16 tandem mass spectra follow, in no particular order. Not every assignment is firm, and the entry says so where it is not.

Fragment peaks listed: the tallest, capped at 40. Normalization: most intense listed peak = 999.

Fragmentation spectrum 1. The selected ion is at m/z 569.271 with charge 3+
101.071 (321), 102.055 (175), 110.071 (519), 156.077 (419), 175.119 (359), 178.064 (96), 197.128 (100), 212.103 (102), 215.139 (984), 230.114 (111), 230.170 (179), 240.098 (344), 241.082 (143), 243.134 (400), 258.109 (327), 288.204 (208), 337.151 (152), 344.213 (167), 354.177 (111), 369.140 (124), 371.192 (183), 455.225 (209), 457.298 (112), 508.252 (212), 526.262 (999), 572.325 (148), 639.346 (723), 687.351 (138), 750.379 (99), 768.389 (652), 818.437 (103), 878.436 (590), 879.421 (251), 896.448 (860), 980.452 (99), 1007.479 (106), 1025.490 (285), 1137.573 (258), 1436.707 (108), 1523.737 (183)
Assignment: [+229.1629]-NIDDGTSDRPYSH (0.75)
Assignments: 110.071 is immonium H, 156.077 is y1, 230.170 is intact tag, 344.213 is b1, 457.298 is b2, 572.325 is b3, 687.351 is b4

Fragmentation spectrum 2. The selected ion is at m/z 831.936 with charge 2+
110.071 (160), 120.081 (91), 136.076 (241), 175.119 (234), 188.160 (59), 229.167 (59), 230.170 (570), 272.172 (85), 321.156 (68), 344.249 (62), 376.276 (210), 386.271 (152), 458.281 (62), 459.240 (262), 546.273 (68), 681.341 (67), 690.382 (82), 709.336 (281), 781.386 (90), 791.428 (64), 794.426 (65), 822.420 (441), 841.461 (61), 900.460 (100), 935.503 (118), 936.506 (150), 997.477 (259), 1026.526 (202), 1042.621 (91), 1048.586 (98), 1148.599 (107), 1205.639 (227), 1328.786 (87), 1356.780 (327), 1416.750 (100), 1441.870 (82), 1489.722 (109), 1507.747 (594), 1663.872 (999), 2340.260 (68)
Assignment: [+229.1629]-GGDSYIILYNYR (0.99)
Share of listed intensity explained: 35%; Cleavages seen: 7 of 11; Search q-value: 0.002; Termini: one end was not made by the enzyme; Stretches of unproven order: G1-D3, Y9-Y11
Assignments: 136.076 is immonium Y, 175.119 is y1, 230.170 is intact tag, 321.156 is y2-NH3, 459.240 is b3, 546.273 is b4, 681.341 is a5, 709.336 is b5, 794.426 is a6, 822.420 is b6, 841.461 is y6, 935.503 is b7, 1048.586 is b8

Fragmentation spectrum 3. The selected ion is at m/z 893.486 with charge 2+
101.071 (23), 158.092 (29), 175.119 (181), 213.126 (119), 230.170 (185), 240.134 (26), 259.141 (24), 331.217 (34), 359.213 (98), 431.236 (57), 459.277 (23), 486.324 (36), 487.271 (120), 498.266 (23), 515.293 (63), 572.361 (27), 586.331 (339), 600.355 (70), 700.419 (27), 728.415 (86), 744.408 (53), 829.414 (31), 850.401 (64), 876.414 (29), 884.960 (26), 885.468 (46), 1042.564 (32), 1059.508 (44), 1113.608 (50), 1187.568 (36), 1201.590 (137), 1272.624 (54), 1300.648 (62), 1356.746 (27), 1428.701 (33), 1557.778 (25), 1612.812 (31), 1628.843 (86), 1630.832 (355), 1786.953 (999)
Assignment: [+229.1629]-KQEELQQLEQQR (0.70) / K[+229.1629]QEELQQLEQQR (0.20)
The site of the modification is ambiguous.
Source protein: Plectin (PLEC, Q15149)
Assignments (top candidate): 101.071 is immonium Q, 158.092 is y1-NH3, 175.119 is y1, 230.170 is intact tag, 431.236 is y3, 486.324 is b2, 744.408 is b4, 1042.564 is y8, 1113.608 is b7, 1300.648 is y10, 1428.701 is y11

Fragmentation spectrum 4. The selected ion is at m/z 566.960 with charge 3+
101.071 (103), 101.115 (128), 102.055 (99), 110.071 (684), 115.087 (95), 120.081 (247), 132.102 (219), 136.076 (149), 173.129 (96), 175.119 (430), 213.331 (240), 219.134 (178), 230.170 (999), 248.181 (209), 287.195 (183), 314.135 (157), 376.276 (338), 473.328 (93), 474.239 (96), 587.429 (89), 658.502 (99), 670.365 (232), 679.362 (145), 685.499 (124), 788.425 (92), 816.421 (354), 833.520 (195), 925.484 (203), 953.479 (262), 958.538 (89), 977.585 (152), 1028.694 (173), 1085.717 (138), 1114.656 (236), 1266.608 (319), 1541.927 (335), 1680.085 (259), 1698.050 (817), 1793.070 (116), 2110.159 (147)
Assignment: [+229.1629]-FQSSHHPTDITSL (0.99)
Share of listed intensity explained: 43%; Cleavages seen: 6 of 12; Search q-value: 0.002; Source protein: Endoplasmin (HSP90B1, P14625); Termini: one end was not made by the enzyme; Stretches of unproven order: F1-S4, P7-D9, I10-T11
Assignments: 101.071 is immonium Q, 110.071 is immonium H, 120.081 is immonium F, 132.102 is y1, 219.134 is y2, 230.170 is intact tag, 314.135 is int(PTD), 679.362 is b4, 788.425 is a5, 816.421 is b5, 925.484 is a6, 953.479 is b6, 1266.608 is b9

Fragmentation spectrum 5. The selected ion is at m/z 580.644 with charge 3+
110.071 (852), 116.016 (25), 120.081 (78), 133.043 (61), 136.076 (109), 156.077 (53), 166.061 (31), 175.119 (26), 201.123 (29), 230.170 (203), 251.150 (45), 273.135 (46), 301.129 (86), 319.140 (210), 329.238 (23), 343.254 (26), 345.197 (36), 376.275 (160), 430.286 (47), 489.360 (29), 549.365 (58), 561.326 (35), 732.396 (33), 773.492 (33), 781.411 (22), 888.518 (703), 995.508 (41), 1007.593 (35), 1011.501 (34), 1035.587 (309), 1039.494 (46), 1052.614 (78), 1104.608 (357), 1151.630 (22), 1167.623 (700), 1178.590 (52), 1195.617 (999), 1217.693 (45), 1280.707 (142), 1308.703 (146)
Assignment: [+229.1629]-DK[+229.1629]ADFC[+57.0215]IIHY (0.99)
Share of listed intensity explained: 79%; Cleavages seen: 7 of 9; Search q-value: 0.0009; Termini: one end was not made by the enzyme; Stretches of unproven order: K2-A3, H9-Y10
Assignments: 110.071 is immonium H, 120.081 is immonium F, 133.043 is immonium C(cam), 136.076 is immonium Y, 230.170 is intact tag, 251.150 is int(IH), 301.129 is y2-H2O, 319.140 is y2, 345.197 is b1, 773.492 is b3, 888.518 is b4, 1007.593 is a5, 1035.587 is b5, 1167.623 is a6, 1178.590 is b6-NH3, 1195.617 is b6, 1280.707 is a7, 1308.703 is b7

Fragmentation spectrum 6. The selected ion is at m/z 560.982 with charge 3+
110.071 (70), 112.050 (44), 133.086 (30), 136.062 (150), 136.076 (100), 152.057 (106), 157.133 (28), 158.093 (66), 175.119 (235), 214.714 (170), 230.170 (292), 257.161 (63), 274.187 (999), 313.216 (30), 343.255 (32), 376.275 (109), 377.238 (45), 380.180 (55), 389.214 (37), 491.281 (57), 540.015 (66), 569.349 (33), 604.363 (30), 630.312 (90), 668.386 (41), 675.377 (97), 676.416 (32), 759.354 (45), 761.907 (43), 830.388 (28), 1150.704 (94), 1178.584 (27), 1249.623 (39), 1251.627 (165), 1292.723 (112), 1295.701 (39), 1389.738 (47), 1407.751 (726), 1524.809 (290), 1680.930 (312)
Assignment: [+229.1629]-FNLSK[+229.1629]EDDVR (0.99)
Share of listed intensity explained: 60%; Cleavages seen: 6 of 9; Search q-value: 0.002; Source protein: Small ribosomal subunit protein eS6 (RPS6, P62753); Termini: one end was not made by the enzyme; Stretches of unproven order: S4-D7
Assignments: 158.093 is y1-NH3, 175.119 is y1, 230.170 is intact tag, 257.161 is y2-NH3, 274.187 is y2, 377.238 is b1, 389.214 is y3, 491.281 is b2, 604.363 is b3, 1292.723 is b7, 1389.738 is b8-H2O, 1407.751 is b8, 1680.930 is precursor

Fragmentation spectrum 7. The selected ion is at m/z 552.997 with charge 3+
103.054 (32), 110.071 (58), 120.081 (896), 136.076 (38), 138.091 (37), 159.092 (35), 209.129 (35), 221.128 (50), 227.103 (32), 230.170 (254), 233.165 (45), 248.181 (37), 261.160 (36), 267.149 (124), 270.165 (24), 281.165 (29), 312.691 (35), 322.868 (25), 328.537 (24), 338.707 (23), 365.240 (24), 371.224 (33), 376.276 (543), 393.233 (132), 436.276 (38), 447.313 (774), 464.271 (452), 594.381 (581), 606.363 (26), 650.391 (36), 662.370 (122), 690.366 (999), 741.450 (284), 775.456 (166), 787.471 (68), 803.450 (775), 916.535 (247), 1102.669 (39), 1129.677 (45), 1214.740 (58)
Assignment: [+229.1629]-YAPELLFFAK[+229.1629] (0.99)
Share of listed intensity explained: 89%; Cleavages seen: 8 of 9; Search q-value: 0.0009; Source protein: Albumin (ALB, P02768); Termini: one end was not made by the enzyme; Stretches of unproven order: P3-E4
Assignments: 120.081 is immonium F, 136.076 is immonium Y, 227.103 is int(PE), 230.170 is intact tag, 233.165 is int(LF-CO), 261.160 is int(LF), 365.240 is a1, 371.224 is y4(2+), 376.276 is y1, 393.233 is b1, 436.276 is a2, 447.313 is y2, 464.271 is b2, 594.381 is y3, 662.370 is a4, 690.366 is b4, 741.450 is y4, 775.456 is a5, 803.450 is b5, 916.535 is b6

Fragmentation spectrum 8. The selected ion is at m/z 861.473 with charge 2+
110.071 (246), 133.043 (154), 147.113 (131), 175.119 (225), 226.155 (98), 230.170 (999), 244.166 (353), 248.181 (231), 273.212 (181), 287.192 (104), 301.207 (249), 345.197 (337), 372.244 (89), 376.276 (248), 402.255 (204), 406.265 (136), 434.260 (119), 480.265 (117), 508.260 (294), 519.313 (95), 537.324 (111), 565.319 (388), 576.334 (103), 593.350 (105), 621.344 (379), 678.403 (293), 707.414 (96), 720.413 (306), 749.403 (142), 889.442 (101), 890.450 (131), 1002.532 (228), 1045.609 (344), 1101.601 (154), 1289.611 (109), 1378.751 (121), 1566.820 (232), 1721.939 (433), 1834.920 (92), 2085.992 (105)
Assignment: [+229.1629]-DYLVIGGGSGGLASAR (0.90)
Share of listed intensity explained: 43%; Cleavages seen: 6 of 15; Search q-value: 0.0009; Source protein: Glutathione reductase, mitochondrial (GSR, P00390); Termini: one end was not made by the enzyme; Stretches of unproven order: G6-A15
Assignments: 175.119 is y1, 230.170 is intact tag, 345.197 is b1, 480.265 is a2, 508.260 is b2, 593.350 is a3, 621.344 is b3, 720.413 is b4, 889.442 is y11, 1002.532 is y12, 1101.601 is y13, 1721.939 is precursor

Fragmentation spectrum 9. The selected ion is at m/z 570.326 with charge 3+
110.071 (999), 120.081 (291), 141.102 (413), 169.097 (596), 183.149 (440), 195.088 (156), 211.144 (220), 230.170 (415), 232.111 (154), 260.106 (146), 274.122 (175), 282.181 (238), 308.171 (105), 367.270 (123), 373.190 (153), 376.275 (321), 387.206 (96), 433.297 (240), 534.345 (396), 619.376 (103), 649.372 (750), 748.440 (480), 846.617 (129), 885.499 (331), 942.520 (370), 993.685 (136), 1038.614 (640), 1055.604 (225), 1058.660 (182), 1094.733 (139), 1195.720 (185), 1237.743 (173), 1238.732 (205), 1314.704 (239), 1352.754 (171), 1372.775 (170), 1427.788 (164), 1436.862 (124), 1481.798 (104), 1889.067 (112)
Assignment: APIIC[+57.0215]VLGHVDTGK[+229.1629] (0.99)
Share of listed intensity explained: 72%; Cleavages seen: 11 of 13; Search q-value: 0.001; Source protein: Eukaryotic translation initiation factor 5B (EIF5B, O60841); Stretches of unproven order: A1-P2, C5-V6
Assignments: 110.071 is immonium H, 141.102 is a2, 169.097 is b2, 183.149 is int(PI-CO), 195.088 is int(GH), 211.144 is int(PI), 230.170 is intact tag, 232.111 is int(C[+57.0215]V-CO), 260.106 is int(C[+57.0215]V), 274.122 is int(IC[+57.0215]), 282.181 is b3, 308.171 is int(LGH), 373.190 is int(IC[+57.0215]V), 376.275 is y1, 387.206 is int(IIC[+57.0215]), 433.297 is y2, 534.345 is y3, 649.372 is y4, 748.440 is y5, 885.499 is y6, 942.520 is y7, 1055.604 is y8, 1314.704 is y10, 1427.788 is y11

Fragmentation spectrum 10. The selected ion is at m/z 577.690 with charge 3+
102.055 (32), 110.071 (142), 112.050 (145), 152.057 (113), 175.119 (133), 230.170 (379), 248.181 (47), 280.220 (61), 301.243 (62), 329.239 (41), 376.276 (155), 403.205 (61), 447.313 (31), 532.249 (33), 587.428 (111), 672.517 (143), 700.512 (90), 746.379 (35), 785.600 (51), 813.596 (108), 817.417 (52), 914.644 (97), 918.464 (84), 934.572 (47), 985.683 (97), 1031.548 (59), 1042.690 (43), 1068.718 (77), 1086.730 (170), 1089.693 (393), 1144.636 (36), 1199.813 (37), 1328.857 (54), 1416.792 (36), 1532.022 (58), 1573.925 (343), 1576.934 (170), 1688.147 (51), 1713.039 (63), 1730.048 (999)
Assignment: [+229.1629]-K[+229.1629]ILTATIENNR (0.99)
Share of listed intensity explained: 39%; Cleavages seen: 9 of 10; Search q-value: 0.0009; Source protein: Keratin, type I cytoskeletal 13 (KRT13, P13646); Termini: one end was not made by the enzyme; Stretches of unproven order: none
Assignments: 102.055 is immonium E, 175.119 is y1, 230.170 is intact tag, 403.205 is y3, 532.249 is y4, 587.428 is b1, 672.517 is a2, 700.512 is b2, 746.379 is y6, 785.600 is a3, 813.596 is b3, 817.417 is y7, 914.644 is b4, 918.464 is y8, 985.683 is b5, 1031.548 is y9, 1068.718 is b6-H2O, 1086.730 is b6, 1144.636 is y10, 1199.813 is b7, 1328.857 is b8

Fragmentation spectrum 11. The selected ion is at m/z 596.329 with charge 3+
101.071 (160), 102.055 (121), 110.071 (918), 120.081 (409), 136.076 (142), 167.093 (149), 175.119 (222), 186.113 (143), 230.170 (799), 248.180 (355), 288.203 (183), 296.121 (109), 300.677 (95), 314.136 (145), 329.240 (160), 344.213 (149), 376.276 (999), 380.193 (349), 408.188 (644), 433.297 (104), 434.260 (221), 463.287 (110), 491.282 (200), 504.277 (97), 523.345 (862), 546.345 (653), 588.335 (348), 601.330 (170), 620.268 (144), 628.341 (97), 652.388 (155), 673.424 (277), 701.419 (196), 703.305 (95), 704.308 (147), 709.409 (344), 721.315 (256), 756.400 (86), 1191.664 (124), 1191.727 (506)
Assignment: [+229.1629]-GFPGLP[+15.9949]GPSGEP[+15.9949]GK[+229.1629] (0.35)
Assignments: 102.055 is immonium E, 120.081 is immonium F, 230.170 is intact tag, 376.276 is y1, 433.297 is y2, 434.260 is b2, 546.345 is y3, 588.335 is b4, 673.424 is a5, 701.419 is b5

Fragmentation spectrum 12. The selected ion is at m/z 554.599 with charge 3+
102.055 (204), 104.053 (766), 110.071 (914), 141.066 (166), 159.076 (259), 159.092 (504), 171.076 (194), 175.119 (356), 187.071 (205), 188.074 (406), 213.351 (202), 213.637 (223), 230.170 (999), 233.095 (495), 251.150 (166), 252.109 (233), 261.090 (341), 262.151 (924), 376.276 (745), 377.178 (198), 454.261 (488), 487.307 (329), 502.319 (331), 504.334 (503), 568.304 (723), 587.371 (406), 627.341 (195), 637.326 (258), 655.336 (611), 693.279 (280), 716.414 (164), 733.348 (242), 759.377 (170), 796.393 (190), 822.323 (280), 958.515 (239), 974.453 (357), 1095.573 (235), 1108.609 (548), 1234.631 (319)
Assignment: MEELHNQEM[+15.9949]QK[+229.1629] (0.55)
Assignments: 102.055 is immonium E, 104.053 is immonium M, 110.071 is immonium H, 230.170 is intact tag, 233.095 is a2, 261.090 is b2, 376.276 is y1, 487.307 is y2-NH3, 504.334 is y2, 587.371 is y3-CH4SO, 716.414 is y4-CH4SO, 958.515 is y6-CH4SO, 1095.573 is y7-CH4SO

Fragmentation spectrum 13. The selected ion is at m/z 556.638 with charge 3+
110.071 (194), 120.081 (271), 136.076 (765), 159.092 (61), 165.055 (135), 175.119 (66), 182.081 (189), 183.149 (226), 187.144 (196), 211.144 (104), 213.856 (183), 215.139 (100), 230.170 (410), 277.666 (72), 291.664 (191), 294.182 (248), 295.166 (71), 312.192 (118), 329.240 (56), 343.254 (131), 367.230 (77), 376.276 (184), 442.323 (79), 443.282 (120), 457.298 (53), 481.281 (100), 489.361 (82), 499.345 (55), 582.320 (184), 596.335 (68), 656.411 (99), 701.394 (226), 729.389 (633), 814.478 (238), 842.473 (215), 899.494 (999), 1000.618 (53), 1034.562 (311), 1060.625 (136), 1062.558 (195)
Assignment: [+229.1629]-HSQFIGYPITLY (0.60) / [+229.1629]-HSQFLGYPITLY (0.35)
These differ only by I and L, which have the same mass.
Assignments (top candidate): 110.071 is immonium H, 120.081 is immonium F, 136.076 is immonium Y, 182.081 is y1, 183.149 is int(PI-CO), 187.144 is int(IT-CO), 211.144 is int(PI), 215.139 is int(IT), 230.170 is intact tag, 291.664 is b3(2+), 294.182 is int(PIT-H2O), 295.166 is y2, 312.192 is int(PIT), 367.230 is b1, 582.320 is b3, 701.394 is a4, 729.389 is b4, 814.478 is a5, 842.473 is b5, 899.494 is b6, 1034.562 is a7, 1062.558 is b7

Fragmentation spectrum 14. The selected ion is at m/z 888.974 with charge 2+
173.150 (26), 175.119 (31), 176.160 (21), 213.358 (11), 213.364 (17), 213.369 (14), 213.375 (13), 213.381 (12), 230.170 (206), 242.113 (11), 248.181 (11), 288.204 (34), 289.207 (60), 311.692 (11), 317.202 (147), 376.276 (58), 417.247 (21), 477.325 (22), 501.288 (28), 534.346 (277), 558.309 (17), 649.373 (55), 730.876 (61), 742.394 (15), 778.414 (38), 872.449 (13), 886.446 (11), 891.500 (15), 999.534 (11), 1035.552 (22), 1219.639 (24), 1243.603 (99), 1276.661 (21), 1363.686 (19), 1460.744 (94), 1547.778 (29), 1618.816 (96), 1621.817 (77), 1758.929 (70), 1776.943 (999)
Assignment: [+229.1629]-SPSGPSGSLEN[+0.9840]GTK[+229.1629] (0.99)
Share of listed intensity explained: 82%; Cleavages seen: 11 of 13; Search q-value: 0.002; Source protein: Tripartite motif-containing protein 29 (TRIM29, Q14134); Stretches of unproven order: P5-S6, G7-S8
Assignments: 230.170 is intact tag, 242.113 is int(PSG), 289.207 is a1, 317.202 is b1, 376.276 is y1, 477.325 is y2, 501.288 is b3, 534.346 is y3, 558.309 is b4, 649.373 is y4, 730.876 is y13(2+), 742.394 is b6, 778.414 is y5, 886.446 is b8, 891.500 is y6, 999.534 is b9, 1035.552 is y8, 1219.639 is y10, 1243.603 is b11, 1276.661 is y11, 1363.686 is y12, 1460.744 is y13, 1776.943 is precursor

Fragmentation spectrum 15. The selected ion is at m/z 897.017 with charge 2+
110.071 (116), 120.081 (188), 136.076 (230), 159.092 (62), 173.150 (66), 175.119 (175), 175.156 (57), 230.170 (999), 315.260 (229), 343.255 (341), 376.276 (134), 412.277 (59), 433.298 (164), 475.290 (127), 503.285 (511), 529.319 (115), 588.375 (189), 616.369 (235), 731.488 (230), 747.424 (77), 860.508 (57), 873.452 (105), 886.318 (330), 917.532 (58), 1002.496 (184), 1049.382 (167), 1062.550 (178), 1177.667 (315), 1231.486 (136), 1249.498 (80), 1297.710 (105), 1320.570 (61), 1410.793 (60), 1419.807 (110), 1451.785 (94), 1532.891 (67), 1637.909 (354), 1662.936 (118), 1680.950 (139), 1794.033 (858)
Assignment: [+229.1629]-LC[+57.0215]LPSFDK[+229.1629]LEL (0.99)
Share of listed intensity explained: 48%; Cleavages seen: 6 of 10; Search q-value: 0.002; Source protein: Branched-chain-amino-acid aminotransferase, mitochondrial (BCAT2, O15382); Termini: one end was not made by the enzyme; Stretches of unproven order: P4-D7, E10-L11
Assignments: 120.081 is immonium F, 230.170 is intact tag, 315.260 is a1, 343.255 is b1, 475.290 is a2, 503.285 is b2, 588.375 is a3, 616.369 is b3, 731.488 is y4, 917.532 is int(PSFDK[+229.1629]L), 1062.550 is b7, 1177.667 is y8, 1419.807 is b8, 1532.891 is b9

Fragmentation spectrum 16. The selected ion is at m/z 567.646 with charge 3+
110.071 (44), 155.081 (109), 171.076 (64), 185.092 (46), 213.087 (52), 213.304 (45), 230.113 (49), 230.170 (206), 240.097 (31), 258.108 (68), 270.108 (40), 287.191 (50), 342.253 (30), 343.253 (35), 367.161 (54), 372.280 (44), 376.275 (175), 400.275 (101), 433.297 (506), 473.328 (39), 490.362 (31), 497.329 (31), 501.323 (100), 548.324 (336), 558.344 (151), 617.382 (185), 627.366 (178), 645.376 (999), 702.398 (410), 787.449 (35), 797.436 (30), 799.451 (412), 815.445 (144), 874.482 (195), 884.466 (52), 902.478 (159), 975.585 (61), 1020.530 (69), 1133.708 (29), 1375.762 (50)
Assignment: [+229.1629]-GLTGSP[+15.9949]GSPGPDGK[+229.1629] (0.70)
Assignments: 155.081 is int(PG), 171.076 is int(P[+15.9949]G), 185.092 is int(SP), 213.087 is int(PD), 230.170 is intact tag, 240.097 is int(GSP[+15.9949]-H2O), 258.108 is int(GSP[+15.9949]), 270.108 is int(GPD), 287.191 is b1, 367.161 is int(PGPD), 372.280 is a2, 376.275 is y1, 400.275 is b2, 433.297 is y2, 473.328 is a3, 501.323 is b3, 548.324 is y3, 558.344 is b4, 617.382 is a5, 627.366 is b5-H2O, 645.376 is b5, 702.398 is y5, 787.449 is a7, 797.436 is b7-H2O, 799.451 is y6, 815.445 is b7, 874.482 is a8, 884.466 is b8-H2O, 902.478 is b8

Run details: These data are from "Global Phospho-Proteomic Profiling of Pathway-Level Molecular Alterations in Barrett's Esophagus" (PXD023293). Organism of origin: Homo sapiens. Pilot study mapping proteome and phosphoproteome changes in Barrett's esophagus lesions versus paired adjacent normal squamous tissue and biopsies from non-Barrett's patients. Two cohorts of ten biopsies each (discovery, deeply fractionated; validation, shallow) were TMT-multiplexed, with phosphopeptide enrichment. Proteins were proteolysed with trypsin. The instrument was Q Exactive HF-X. Charge deconvolution was applied to those fragments whose charge was readable.